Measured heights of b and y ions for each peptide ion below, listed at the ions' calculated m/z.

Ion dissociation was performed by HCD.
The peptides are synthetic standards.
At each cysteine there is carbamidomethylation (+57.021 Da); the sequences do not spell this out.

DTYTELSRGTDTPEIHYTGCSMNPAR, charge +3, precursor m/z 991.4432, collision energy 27
175.119 14 y1
343.209 14 y3
481.193 5 b4
588.292 5 y5
610.235 7 b5
647.277 60 y11²⁺
670.802 10 b12²⁺
675.324 12 y6
703.819 33 y12²⁺
816.867 14 y14²⁺
835.355 10 y7
867.390 40 y15²⁺
892.376 45 y8
908.921 57 b16²⁺
990.453 33 b17²⁺
993.424 100 y9
1040.977 10 b18²⁺
1124.522 7 b10
1156.487 86 y10
1239.549 74 b11
1293.546 38 y11
1315.560 10 b23²⁺
1340.596 29 b12
1566.692 33 b14
1679.776 21 b15

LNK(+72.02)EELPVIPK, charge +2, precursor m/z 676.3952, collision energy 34
147.113 17 y1
228.134 14 b2
244.166 100 y2
357.250 13 y3
428.250 22 b3
553.371 28 y5
557.293 3 b4
562.832 3 y9²⁺
666.455 9 y6
686.336 8 b5
795.497 16 y7
799.420 6 b6
924.540 22 y8
995.541 5 b8
1124.656 13 y9
1238.699 2 y10

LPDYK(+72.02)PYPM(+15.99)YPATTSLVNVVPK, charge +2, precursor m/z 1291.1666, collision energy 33
147.113 45 y1
244.166 100 y2
326.171 37 b3
489.234 33 b4
689.350 44 b5
1356.618 38 b10

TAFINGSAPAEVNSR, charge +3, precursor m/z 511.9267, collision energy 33
173.092 6 b2
175.119 49 y1
262.151 5 y2
475.262 41 y4
604.305 50 y5
604.309 50 b6
675.342 100 y6
681.344 7 y13²⁺

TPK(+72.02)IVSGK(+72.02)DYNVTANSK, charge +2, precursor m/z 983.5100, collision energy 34
147.113 13 y1
199.108 8 b2
234.145 23 y2
348.188 20 y3
399.224 100 b3
419.225 16 y4
512.308 53 b4
520.273 51 y5
611.376 18 b5
619.341 6 y6
733.384 11 y7
896.447 25 y8
1011.474 17 y9
1268.612 27 y11
1355.644 66 y12
1454.712 43 y13
1567.796 12 y14

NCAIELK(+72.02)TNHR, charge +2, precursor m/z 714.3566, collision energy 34
175.119 100 y1
527.268 13 y4
727.385 29 y5
840.469 17 y6
969.511 42 y7
1082.595 33 y8
1153.632 22 y9
1313.663 19 y10

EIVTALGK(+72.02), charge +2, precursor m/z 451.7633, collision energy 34
219.134 1 y1
243.134 11 b2
276.155 2 y2
342.202 2 b3
443.250 3 b4
514.287 7 b5
660.393 100 y6
773.477 4 y7

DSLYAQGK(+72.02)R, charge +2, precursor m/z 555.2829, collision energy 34
175.119 21 y1
203.066 14 b2
280.661 1 y4²⁺
316.150 13 b3
316.180 1 y5²⁺
375.235 2 y2
397.711 1 y6²⁺
432.257 27 y3
479.214 3 b4
550.251 2 b5
560.315 38 y4
631.352 100 y5
794.416 94 y6
907.500 11 y7
935.447 1 b8

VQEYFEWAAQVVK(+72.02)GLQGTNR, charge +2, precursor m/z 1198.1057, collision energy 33
175.119 19 y1
228.134 44 b2
357.177 30 b3
447.231 38 y4
575.290 29 y5
745.395 67 y7
945.511 75 y8
1044.580 90 y9
1143.648 50 y10
1271.707 30 y11
1342.744 94 y12
1413.781 100 y13
1599.860 52 y14
1875.971 19 y16

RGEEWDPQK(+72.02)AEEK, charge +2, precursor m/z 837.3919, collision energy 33
147.113 20 y1
214.130 2 b2
276.155 18 y2
343.172 2 b3
387.164 2 b6²⁺
405.198 9 y3
472.215 9 b4
476.235 16 y4
599.778 14 b9²⁺
635.297 3 b10²⁺
658.294 5 b5
676.351 9 y5
773.321 100 b6
870.374 3 b7
901.463 40 y7
998.433 28 b8
1198.549 13 b9
1269.586 8 b10
1398.628 14 b11
1517.675 3 y12
1527.671 8 b12

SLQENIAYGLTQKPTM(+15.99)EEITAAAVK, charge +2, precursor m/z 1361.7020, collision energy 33
147.113 34 y1
201.123 26 b2
246.181 44 y2
317.218 48 y3
329.182 64 b3
388.255 65 y4
458.225 33 b4
459.293 50 y5
560.340 62 y6
572.267 69 b5
673.424 24 y7
685.352 91 b6
756.389 46 b7
802.467 14 y8
919.452 33 b8
976.473 21 b9
984.011 11 y18²⁺
1089.557 17 b10
1276.645 100 y12
1318.664 19 b12
1404.740 19 y13
1633.847 24 y15
1803.952 24 y17
1967.015 9 y18

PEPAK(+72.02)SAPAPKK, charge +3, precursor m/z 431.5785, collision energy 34
147.113 13 y1
227.103 35 b2
270.679 21 y5²⁺
275.208 13 y2
298.158 11 b5²⁺
324.155 7 b3
341.674 10 b6²⁺
372.261 100 y3
377.193 2 b7²⁺
395.193 22 b4
443.298 24 y4
533.816 6 y10²⁺
540.350 77 y5
595.309 15 b5
611.388 8 y6
682.341 16 b6
698.420 16 y7
898.536 4 y8
969.573 4 y9